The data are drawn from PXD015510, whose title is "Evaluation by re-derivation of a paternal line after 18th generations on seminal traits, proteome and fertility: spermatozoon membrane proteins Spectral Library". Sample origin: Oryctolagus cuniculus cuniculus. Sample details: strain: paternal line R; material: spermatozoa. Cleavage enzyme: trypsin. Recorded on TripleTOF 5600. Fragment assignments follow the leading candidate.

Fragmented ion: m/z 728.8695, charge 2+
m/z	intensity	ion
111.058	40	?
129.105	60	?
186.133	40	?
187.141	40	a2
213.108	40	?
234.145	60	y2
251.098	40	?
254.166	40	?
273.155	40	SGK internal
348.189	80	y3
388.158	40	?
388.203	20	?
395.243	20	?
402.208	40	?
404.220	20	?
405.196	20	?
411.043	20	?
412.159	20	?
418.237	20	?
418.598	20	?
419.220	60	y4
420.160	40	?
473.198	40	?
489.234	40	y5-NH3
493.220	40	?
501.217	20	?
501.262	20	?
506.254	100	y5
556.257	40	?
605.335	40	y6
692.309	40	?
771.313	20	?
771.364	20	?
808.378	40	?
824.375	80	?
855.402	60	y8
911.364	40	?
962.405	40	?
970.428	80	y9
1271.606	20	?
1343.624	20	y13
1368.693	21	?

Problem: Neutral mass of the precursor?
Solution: The neutral mass is 1455.724 Da, from (m/z − 1.00728) × 2.

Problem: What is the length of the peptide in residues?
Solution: 14 residues long.

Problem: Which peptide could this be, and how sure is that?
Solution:
#1 ITSGKDYSVSANSK - very high